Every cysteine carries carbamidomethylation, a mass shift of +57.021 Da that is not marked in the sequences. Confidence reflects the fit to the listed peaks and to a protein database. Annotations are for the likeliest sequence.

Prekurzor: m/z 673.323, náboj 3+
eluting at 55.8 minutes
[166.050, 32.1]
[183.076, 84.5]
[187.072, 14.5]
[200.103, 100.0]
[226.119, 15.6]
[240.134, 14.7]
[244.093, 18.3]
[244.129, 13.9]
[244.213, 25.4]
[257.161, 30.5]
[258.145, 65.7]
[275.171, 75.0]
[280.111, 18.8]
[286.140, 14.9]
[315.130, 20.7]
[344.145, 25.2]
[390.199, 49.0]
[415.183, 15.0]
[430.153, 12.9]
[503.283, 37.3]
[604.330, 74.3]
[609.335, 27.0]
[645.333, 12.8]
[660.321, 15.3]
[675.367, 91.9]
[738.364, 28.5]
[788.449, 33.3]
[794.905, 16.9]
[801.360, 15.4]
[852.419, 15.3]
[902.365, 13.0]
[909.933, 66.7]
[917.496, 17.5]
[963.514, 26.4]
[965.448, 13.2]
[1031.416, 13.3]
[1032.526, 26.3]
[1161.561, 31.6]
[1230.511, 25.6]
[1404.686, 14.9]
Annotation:
- y2 +QK, 275.171
- y3 +D, 390.199
- y4 +L, 503.283
- y5 +T, 604.330
- y6 +A, 675.367
- y7 +L, 788.449
- y8 +E, 917.496
- y9 +D, 1032.526
- y10 +E, 1161.561
- y11^2+ +K, 645.333
- y12 +D, 1404.686
- y13^2+ +A, 738.364
- y14^2+ +L, 794.905
- y15^2+ +D, 852.419
- y16^2+ +D, 909.933
- b2 +AQ, 200.103
- b3 +D, 315.130
- b4 +D, 430.153
- b11, 1230.511
- y2-H2O, 257.161
- y2-NH3, 258.145
- y17-NH3^2+, 965.448
- b2-NH3, 183.076
- internal-AD, 187.072
- internal-QD, 244.093
- internal-DK, 244.129
- internal-DDL, 344.145
- internal-DDLA, 415.183
Proposed peptide: AQDDLADKEDELATLDQK
Posterior probability: 99%
Modified residues: none
Theoretical neutral mass: 2016.9488 Da
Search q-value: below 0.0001
Organism: Entamoeba histolytica
Neutral mass: 2016.947 Da
Order taken from the database: A1-Q2, Q17-K18

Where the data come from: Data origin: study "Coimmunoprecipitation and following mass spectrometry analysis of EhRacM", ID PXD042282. The sample was taken from Entamoeba histolytica HM-1:IMSS. Experimental condition: strain: HM-1:IMSS; material: trophozoites; genotype: HA-EhRacM overexpression; treatment: DSP crosslinking; medium: BIS medium; extract: anti-HA co-immunoprecipitation eluate. Protease: trypsin. The experiment used Orbitrap Fusion Lumos as its mass spectrometer.